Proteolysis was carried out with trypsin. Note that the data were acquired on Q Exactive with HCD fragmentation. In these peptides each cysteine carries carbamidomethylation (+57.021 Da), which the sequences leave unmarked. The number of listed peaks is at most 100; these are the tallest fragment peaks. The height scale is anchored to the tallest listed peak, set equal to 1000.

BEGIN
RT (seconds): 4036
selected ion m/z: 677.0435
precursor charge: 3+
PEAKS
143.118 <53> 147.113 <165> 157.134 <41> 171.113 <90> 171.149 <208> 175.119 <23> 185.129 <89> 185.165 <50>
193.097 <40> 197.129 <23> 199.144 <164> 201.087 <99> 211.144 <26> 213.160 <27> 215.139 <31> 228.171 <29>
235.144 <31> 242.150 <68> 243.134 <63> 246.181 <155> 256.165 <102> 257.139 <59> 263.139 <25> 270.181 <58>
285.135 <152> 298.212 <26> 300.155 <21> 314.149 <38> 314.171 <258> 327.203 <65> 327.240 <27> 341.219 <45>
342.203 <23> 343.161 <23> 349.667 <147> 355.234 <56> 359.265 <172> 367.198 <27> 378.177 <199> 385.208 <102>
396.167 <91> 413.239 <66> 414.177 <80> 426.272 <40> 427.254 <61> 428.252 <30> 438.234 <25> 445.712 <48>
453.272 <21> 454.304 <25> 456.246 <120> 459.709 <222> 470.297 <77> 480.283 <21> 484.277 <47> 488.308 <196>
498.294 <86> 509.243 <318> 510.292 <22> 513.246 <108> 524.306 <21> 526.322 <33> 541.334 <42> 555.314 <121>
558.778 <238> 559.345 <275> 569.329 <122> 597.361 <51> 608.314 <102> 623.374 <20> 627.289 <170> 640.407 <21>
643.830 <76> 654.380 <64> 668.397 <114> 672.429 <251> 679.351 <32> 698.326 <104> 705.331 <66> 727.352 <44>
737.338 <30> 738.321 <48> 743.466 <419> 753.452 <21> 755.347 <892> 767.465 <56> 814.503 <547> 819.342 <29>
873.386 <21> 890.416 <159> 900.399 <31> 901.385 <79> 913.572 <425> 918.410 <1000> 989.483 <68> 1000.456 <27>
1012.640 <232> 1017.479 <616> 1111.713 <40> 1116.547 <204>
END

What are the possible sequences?
  HFEVNAGYVVVAALAELVK | 99%

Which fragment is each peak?
143.118 -> internal-VA-CO, 147.113 -> y1, 157.134 -> internal-AL-CO, 171.113 -> internal-VA, 171.149 -> internal-VV-CO, 185.129 -> internal-AL, 185.165 -> internal-LV-CO, 199.144 -> internal-VV, 201.087 -> internal-AE, 213.160 -> internal-LV, 215.139 -> internal-EL-CO, 228.171 -> y2-H2O, 235.144 -> internal-YV-CO, 242.150 -> internal-VAA, 243.134 -> internal-EL, 246.181 -> y2, 256.165 -> internal-AAL, 257.139 -> a2, 263.139 -> internal-YV, 270.181 -> internal-VVA, 285.135 -> b2, 298.212 -> internal-VVV, 314.149 -> b5++, 314.171 -> internal-LAE, 327.203 -> internal-AALA, 341.219 -> internal-VVAA, 342.203 -> internal-ELV, 343.161 -> internal-EVN, 349.667 -> b6++, 355.234 -> internal-VAAL, 359.265 -> y3, 378.177 -> b7++, 385.208 -> internal-ALAE, 396.167 -> b3-H2O, 413.239 -> internal-AELV, 414.177 -> b3, 427.254 -> internal-LAEL, 459.709 -> b8++, 470.297 -> y4-H2O, 488.308 -> y4, 509.243 -> b9++, 513.246 -> b4, 541.334 -> y5-H2O, 558.778 -> b10++, 559.345 -> y5, 608.314 -> b11++, 627.289 -> b5, 643.830 -> b12++, 672.429 -> y6, 679.351 -> b13++, 698.326 -> b6, 727.352 -> a7, 737.338 -> b7-H2O, 738.321 -> b7-NH3, 743.466 -> y7, 755.347 -> b7, 814.503 -> y8, 890.416 -> a8, 900.399 -> b8-H2O, 901.385 -> b8-NH3, 913.572 -> y9, 918.410 -> b8, 989.483 -> a9, 1000.456 -> b9-NH3, 1012.640 -> y10, 1017.479 -> b9, 1111.713 -> y11, 1116.547 -> b10

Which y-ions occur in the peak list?
y1, y2, y3, y4, y5, y6, y7, y8, y9, y10 and y11.

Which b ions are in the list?
b2, b3, b4, b5, b6, b7, b8, b9, b10, b11, b12 and b13.